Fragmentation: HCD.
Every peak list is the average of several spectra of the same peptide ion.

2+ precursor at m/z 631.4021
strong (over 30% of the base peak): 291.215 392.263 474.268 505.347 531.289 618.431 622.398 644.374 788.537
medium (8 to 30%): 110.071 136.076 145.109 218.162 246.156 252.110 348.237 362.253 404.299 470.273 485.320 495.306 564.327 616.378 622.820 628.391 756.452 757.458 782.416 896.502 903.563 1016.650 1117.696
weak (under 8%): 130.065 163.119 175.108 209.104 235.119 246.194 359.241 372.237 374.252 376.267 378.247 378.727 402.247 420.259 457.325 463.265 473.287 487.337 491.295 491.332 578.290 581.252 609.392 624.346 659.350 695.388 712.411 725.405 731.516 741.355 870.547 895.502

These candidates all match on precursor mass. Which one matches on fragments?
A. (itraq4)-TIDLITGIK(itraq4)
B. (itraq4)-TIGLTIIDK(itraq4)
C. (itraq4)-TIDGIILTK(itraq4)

It's C: (itraq4)-TIDGIILTK(itraq4). In terms of matched b and y ions, the counts are 8 for A, 5 for B and 15 for C.

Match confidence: 0.99
Fragment annotation:
145.11  intact tag
218.16  a1
246.16  b1
291.22  y1
359.24  b2
374.25  y2-H2O
392.26  y2
474.27  b3
487.34  y3-H2O
505.35  y3
531.29  b4
616.38  a5
618.43  y4
622.40  precursor-H2O^2
644.37  b5
731.52  y5
757.46  b6
788.54  y6
870.55  b7
903.56  y7
1016.65  y8